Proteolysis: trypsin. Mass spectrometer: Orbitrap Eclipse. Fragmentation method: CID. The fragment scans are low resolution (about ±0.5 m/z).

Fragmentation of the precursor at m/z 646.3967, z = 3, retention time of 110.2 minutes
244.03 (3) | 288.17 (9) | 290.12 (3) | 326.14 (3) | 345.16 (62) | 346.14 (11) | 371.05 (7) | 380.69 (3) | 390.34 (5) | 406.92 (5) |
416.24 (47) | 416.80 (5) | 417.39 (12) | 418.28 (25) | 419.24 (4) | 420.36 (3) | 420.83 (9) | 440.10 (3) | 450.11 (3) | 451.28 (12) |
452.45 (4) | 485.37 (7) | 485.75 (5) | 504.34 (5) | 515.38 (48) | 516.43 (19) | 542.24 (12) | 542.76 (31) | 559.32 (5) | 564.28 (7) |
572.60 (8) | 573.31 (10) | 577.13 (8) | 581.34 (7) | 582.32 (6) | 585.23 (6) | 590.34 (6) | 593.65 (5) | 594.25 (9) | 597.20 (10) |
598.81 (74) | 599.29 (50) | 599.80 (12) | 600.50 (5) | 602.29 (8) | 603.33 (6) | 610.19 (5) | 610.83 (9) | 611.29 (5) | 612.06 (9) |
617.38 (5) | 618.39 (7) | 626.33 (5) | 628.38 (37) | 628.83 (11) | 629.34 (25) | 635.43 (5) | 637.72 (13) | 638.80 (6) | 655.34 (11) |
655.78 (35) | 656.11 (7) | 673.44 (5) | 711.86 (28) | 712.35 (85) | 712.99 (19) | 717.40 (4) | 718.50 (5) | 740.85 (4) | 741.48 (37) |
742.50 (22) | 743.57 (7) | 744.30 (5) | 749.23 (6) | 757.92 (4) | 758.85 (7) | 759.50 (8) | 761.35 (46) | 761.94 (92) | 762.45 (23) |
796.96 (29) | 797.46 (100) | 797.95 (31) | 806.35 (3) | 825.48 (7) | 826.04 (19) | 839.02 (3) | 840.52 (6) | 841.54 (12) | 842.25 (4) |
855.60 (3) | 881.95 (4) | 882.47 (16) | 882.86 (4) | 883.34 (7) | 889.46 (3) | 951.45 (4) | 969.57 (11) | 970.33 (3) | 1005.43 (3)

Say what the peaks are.
288.17,y_2
345.16,y_3
416.24,y_4
628.38,y_6
741.48,y_7
418.28,b_1
840.52,b_5
969.57,b_6
542.76,b_7++
655.78,b_9++
761.94,b_11++
797.46,b_12++
626.33,b_3-H2O
390.34,a_1
515.38,b_2 or y_5
598.81,y_11++ or b_8++
711.86,y_13++ or b_10++
419.24,b_1 iso1
742.50,y_7 iso1

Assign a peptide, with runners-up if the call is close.
(+304.21)-LPEPVENLLLVAGLR (0.99)

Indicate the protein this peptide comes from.
Transcription-repair-coupling factor (mfd, A0ABY3WYM8), residues 1087 to 1101.

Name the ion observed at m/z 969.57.
m/z 969.57, ion b_6, the first 6 residues (LPEPVE), charge 1+.

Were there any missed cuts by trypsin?
Missed cleavages: none.